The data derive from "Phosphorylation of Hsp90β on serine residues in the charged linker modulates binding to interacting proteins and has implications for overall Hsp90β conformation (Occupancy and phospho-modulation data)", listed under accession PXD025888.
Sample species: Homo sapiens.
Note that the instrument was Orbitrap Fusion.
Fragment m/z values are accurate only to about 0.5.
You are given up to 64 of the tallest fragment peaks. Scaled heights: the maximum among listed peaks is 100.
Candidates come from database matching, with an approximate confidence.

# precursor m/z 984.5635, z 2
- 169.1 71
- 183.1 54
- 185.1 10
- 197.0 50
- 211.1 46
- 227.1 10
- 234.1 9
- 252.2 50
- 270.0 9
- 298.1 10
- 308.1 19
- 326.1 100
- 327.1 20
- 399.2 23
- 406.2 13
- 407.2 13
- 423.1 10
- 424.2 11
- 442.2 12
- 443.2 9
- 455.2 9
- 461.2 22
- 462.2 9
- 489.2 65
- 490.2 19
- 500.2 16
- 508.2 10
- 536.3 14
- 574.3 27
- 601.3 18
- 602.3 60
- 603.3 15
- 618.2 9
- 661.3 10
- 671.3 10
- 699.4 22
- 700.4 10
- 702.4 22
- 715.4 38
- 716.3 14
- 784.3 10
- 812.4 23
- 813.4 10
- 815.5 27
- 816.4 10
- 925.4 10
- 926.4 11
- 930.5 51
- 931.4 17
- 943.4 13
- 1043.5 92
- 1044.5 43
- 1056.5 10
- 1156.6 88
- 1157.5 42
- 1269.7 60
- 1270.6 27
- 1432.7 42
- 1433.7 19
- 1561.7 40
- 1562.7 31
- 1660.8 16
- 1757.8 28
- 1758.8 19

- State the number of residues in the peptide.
  Residue count: 17.

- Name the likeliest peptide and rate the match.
  PLPVEYLIIDITTTFPK[+8.0142]
Estimated probability: 99%
Other possibilities: none in contention

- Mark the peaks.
  * 183.1 = a(2)
* 211.1 = b(2)
* 234.1 = y(2)-H2O
* 252.2 = y(2)
* 308.1 = b(3)
* 399.2 = y(3)
* 407.2 = b(4)
* 500.2 = y(4)
* 508.2 = a(5)
* 536.3 = b(5)
* 601.3 = y(5)
* 671.3 = a(6)
* 699.4 = b(6)
* 700.4 = b(6) isotope
* 702.4 = y(6)
* 784.3 = a(7)
* 812.4 = b(7)
* 813.4 = b(7) isotope
* 815.5 = y(7)
* 816.4 = y(7) isotope
* 925.4 = b(8)
* 930.5 = y(8)
* 931.4 = y(8) isotope
* 1043.5 = y(9)
* 1044.5 = y(9) isotope
* 1156.6 = y(10)
* 1157.5 = y(10) isotope
* 1269.7 = y(11)
* 1270.6 = y(11) isotope
* 1432.7 = y(12)
* 1433.7 = y(12) isotope
* 1561.7 = y(13)
* 1562.7 = y(13) isotope
* 1660.8 = y(14)

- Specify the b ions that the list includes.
  b2, b3, b4, b5, b6, b7 and b8.

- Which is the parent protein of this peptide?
  Nuclear protein localization protein 4 homolog (NPLOC4, Q8TAT6), residues 442 to 458.

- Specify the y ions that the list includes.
  y2, y3, y4, y5, y6, y7, y8, y9, y10, y11, y12, y13 and y14.

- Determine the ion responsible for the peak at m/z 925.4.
  The signal at m/z 925.4 is annotated b(8): the first 8 residues (PLPVEYLI), charge 1+.